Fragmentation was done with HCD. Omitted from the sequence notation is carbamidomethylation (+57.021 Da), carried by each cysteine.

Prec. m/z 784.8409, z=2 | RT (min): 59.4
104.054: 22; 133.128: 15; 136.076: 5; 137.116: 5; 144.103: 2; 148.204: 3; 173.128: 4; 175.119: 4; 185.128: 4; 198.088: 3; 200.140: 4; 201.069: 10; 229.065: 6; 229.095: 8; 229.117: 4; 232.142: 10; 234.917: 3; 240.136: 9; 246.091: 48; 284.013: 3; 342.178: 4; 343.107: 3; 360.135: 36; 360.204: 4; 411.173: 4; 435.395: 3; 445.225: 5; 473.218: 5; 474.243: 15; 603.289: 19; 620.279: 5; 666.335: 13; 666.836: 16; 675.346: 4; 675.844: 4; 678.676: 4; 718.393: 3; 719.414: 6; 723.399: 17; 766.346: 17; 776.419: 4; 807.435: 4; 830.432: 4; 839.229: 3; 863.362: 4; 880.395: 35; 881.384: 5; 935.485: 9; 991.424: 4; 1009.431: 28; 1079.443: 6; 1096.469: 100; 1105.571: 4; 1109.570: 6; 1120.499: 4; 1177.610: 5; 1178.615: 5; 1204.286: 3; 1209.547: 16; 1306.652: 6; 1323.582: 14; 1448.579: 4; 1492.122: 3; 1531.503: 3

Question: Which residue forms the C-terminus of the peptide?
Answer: Arginine, symbol R.

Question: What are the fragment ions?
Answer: 175.12 [y1 +R], 232.14 [y2 +G], 360.20 [y3 +Q], 474.24 [y4 +N], 603.29 [y5 +E], 766.35 [y6 +Y], 880.40 [y7 +N], 1009.43 [y8 +E], 1096.47 [y9 +S], 1209.55 [y10 +L], 1323.58 [y11 +N], 246.09 [b2 +MN], 360.14 [b3 +N], 473.22 [b4 +L], 863.36 [y7-NH3], 991.42 [y8-H2O], 1079.44 [y9-NH3], 229.07 [b2-NH3], 343.11 [b3-NH3], 445.23 [a4], 229.10 [int. NN], 342.18 [int. NNL], 104.05 [Imm-M], 136.08 [Imm-Y]

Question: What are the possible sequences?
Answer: MNNLSENYENQGR (prob. 0.99)

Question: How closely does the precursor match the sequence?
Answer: Expected m/z 784.8415; deviation -0.8 ppm.